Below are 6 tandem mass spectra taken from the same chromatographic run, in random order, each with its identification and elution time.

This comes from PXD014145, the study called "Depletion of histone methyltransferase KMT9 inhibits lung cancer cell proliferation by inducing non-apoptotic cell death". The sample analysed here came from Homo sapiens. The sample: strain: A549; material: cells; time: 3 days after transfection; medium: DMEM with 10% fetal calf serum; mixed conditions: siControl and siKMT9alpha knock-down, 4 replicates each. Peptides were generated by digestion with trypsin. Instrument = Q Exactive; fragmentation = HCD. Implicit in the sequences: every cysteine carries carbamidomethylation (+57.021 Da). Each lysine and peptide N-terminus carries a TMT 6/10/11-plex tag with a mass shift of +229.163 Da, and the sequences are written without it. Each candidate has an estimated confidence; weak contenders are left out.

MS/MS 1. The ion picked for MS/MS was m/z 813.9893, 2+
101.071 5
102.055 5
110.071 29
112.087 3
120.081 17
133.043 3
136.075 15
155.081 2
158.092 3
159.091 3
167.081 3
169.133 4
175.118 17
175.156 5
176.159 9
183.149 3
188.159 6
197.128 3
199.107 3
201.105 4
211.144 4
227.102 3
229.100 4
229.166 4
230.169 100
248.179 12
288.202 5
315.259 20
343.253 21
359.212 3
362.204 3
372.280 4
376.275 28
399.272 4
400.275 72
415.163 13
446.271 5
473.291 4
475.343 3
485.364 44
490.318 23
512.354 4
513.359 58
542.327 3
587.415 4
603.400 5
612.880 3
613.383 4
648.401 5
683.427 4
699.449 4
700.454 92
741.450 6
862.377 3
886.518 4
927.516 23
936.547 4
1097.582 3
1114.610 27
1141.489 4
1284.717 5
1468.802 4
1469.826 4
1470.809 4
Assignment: IGIPMADPINK (0.99)
Peak assignments: 183.149 [IP-CO internal], 201.105 [PM-CO internal], 211.144 [IP internal], 229.100 [PM internal], 230.169 [cleaved tag], 315.259 [a1], 343.253 [b1], 372.280 [a2], 376.275 [y1], 400.275 [b2], 415.163 [PMAD internal], 473.291 [y2-NH3], 485.364 [a3], 490.318 [y2], 513.359 [b3], 603.400 [y3], 683.427 [y4-NH3], 700.454 [y4], 741.450 [b5], 886.518 [y6], 927.516 [b7], 1097.582 [y8-NH3], 1114.610 [y8], 1284.717 [y10]
Eluted at 56.8 min

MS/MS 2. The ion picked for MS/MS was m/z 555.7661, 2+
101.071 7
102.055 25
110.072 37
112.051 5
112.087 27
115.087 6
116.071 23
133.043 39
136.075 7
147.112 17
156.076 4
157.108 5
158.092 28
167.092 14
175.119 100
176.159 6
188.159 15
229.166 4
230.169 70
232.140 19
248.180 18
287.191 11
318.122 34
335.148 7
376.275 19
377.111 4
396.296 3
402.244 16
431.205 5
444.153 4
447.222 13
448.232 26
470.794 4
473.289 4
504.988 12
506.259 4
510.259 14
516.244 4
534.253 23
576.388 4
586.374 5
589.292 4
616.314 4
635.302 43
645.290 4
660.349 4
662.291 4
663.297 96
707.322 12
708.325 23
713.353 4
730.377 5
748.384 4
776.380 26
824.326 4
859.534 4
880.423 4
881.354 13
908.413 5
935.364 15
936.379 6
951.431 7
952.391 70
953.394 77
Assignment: GCSELCR (0.99)
Peak assignments: 102.055 [Imm-E], 112.087 [Imm-R-NH3], 133.043 [Imm-C(cam)], 157.108 [y1-H2O], 158.092 [y1-NH3], 175.119 [y1], 230.169 [cleaved tag], 287.191 [b1], 318.122 [y2-NH3], 335.148 [y2], 377.111 [CSE internal], 431.205 [y3-NH3], 447.222 [b2], 448.232 [y3], 506.259 [a3], 516.244 [b3-H2O], 534.253 [b3], 635.302 [a4], 645.290 [b4-H2O], 663.297 [b4], 748.384 [a5], 776.380 [b5]
Eluted at 16.1 min

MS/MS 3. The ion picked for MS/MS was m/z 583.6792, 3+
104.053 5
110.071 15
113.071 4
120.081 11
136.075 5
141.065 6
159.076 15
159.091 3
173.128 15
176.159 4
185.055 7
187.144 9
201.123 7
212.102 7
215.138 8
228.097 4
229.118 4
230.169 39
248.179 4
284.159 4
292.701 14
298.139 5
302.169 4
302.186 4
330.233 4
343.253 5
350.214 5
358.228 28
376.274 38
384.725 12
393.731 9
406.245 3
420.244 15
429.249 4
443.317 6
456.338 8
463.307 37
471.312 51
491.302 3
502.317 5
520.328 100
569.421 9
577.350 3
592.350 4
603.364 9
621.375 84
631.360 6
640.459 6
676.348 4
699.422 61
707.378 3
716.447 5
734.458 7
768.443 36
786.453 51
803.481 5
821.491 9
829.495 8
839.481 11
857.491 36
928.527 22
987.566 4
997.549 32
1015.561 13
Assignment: QILDSAASLTGSK (0.99)
Peak assignments: 141.065 [SA-H2O internal], 159.076 [SA internal], 173.128 [SL-CO internal], 187.144 [LT-CO internal], 201.123 [SL internal], 215.138 [LT internal], 229.118 [LD internal], 230.169 [cleaved tag], 284.159 [SLT-H2O internal], 302.169 [SLT internal], 302.186 [y4-H2O(2+)], 330.233 [a1], 358.228 [b1], 376.274 [y1], 443.317 [a2], 463.307 [y2], 471.312 [b2], 502.317 [y3-H2O], 520.328 [y3], 603.364 [y4-H2O], 621.375 [y4], 699.422 [b4], 716.447 [y5-H2O], 734.458 [y5], 768.443 [b5-H2O], 786.453 [b5], 803.481 [y6-H2O], 821.491 [y6], 829.495 [a6], 839.481 [b6-H2O], 857.491 [b6], 928.527 [b7], 987.566 [a8], 997.549 [b8-H2O], 1015.561 [b8]
Further peaks fit a co-eluting peptide: ILIANTGMDTDK, 3+, precursor 584.00. Ions: 456.338 [b2], 491.302 [y2], 569.421 [b3], 592.350 [y3], 640.459 [b4], 707.378 [y4]
Eluted at 50.8 min

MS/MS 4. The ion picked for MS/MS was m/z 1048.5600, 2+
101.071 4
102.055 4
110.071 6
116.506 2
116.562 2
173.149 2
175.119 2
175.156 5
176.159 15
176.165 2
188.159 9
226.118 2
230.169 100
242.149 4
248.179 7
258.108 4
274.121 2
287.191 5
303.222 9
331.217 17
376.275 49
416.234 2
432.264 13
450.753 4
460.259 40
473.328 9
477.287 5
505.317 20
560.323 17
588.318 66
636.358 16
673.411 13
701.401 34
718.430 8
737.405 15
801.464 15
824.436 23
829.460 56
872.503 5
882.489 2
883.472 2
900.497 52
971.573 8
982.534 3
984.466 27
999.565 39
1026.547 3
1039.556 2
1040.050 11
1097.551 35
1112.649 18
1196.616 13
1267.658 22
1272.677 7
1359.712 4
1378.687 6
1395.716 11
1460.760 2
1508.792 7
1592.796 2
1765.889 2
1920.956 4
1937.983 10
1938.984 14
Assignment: TEQLQAVLCSTMEK (0.99)
Peak assignments: 101.071 [Imm-Q], 102.055 [Imm-E], 230.169 [cleaved tag], 242.149 [QL internal], 258.108 [EQ internal], 274.121 [LC internal], 303.222 [a1], 331.217 [b1], 376.275 [y1], 432.264 [a2], 460.259 [b2], 505.317 [y2], 560.323 [a3], 588.318 [b3], 636.358 [y3], 673.411 [a4], 701.401 [b4], 737.405 [y4], 801.464 [a5], 824.436 [y5], 829.460 [b5], 872.503 [a6], 882.489 [b6-H2O], 900.497 [b6], 971.573 [a7], 982.534 [b7-NH3], 984.466 [y6], 999.565 [b7], 1039.556 [parent-H2O(2+)], 1040.050 [parent-NH3(2+)], 1097.551 [y7], 1112.649 [b8], 1196.616 [y8], 1267.658 [y9], 1272.677 [b9], 1359.712 [b10], 1378.687 [y10-NH3], 1395.716 [y10], 1460.760 [b11], 1508.792 [y11], 1765.889 [y13]
Eluted at 59.9 min

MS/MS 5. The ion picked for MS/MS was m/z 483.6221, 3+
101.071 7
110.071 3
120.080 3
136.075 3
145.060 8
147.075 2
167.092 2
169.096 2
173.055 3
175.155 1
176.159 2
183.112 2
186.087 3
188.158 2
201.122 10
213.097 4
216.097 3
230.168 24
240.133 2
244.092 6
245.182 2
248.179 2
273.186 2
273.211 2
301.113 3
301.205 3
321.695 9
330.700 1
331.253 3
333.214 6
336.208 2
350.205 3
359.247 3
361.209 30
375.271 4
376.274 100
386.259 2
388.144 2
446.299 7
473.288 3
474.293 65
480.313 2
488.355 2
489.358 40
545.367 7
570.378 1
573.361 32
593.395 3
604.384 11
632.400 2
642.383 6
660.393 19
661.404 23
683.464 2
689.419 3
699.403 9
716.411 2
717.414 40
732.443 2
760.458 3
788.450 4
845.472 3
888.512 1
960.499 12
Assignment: MLVSGAGDIK (0.99)
Peak assignments: 145.060 [SG internal], 173.055 [GD internal], 186.087 [GAG internal], 216.097 [SGA internal], 230.168 [cleaved tag], 244.092 [AGD internal], 245.182 [y2(2+)], 301.113 [GAGD internal], 333.214 [a1], 359.247 [y1-NH3], 361.209 [b1], 376.274 [y1], 446.299 [a2], 474.293 [b2], 489.358 [y2], 545.367 [a3], 573.361 [b3], 604.384 [y3], 632.400 [a4], 642.383 [b4-H2O], 660.393 [b4], 661.404 [y4], 689.419 [a5], 699.403 [b5-H2O], 717.414 [b5], 732.443 [y5], 760.458 [a6], 788.450 [b6], 845.472 [b7], 960.499 [b8]
Eluted at 45.3 min

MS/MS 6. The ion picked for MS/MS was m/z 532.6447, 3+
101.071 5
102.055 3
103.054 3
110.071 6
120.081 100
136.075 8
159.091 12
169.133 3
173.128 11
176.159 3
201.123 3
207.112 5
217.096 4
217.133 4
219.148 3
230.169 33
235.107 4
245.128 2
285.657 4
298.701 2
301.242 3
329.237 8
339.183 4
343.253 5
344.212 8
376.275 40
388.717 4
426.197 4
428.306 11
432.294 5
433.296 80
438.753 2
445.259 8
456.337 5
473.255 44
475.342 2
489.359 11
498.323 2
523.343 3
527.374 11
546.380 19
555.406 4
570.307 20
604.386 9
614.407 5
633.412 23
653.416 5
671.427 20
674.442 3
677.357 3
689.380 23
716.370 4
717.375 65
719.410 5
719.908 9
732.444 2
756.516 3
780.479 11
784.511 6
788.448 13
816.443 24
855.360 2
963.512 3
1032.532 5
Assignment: NEPFVFSLGK (0.99)
Peak assignments: 102.055 [Imm-E], 120.081 [Imm-F], 173.128 [SL-CO internal], 201.123 [SL internal], 207.112 [FS-CO internal], 217.096 [FS-H2O internal], 217.133 [PF-CO internal], 230.169 [cleaved tag], 235.107 [FS internal], 245.128 [PF internal], 344.212 [b1], 376.275 [y1], 433.296 [y2], 445.259 [a2], 473.255 [b2], 546.380 [y3], 570.307 [b3], 633.412 [y4], 689.380 [a4], 717.375 [b4], 780.479 [y5], 788.448 [a5], 816.443 [b5], 963.512 [b6], 1032.532 [b7-H2O]
Eluted at 60.0 min